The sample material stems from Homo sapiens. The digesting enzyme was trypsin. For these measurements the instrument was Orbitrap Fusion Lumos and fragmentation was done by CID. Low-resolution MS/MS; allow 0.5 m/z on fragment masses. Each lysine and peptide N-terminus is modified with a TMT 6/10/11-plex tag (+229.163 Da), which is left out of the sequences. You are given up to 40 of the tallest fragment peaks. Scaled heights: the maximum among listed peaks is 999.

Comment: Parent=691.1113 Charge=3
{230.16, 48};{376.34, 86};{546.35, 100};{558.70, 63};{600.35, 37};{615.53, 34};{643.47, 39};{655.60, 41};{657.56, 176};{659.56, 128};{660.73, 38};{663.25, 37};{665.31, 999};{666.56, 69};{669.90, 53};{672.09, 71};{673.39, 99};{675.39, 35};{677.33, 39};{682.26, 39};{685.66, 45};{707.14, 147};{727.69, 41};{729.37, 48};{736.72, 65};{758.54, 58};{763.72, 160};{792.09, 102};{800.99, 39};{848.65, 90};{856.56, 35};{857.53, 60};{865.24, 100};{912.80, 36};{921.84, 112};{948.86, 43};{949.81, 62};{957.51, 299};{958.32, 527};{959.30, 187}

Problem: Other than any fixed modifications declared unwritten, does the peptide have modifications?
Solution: None.

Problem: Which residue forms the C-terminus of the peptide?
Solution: K = lysine.

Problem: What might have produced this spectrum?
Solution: LQEELNKVLGIK
Reliability: firm, 99%

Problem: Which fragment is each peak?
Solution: y1 +K at 376.34, y3 +GI at 546.35, y4 +L at 659.56, y5 +V at 758.54, y7^2 +NK at 615.53, y8^2 +L at 672.09, y9^2 +E at 736.72, y10^2 +E at 800.99, y11^2 +Q at 865.24, b3 +LQE at 600.35, b4 +E at 729.37, b7^2 +LNK at 657.56, b8^2 +V at 707.14, b9^2 +L at 763.72, b10^2 +G at 792.09, b11^2 +I at 848.65, y4+i at 660.73

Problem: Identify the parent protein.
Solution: Hyaluronan mediated motility receptor (HMMR, O75330), residues 672 to 683.

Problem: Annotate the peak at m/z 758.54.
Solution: m/z: 758.54 | Ion: y5 | Description: the last 5 residues (VLGIK), charge 1+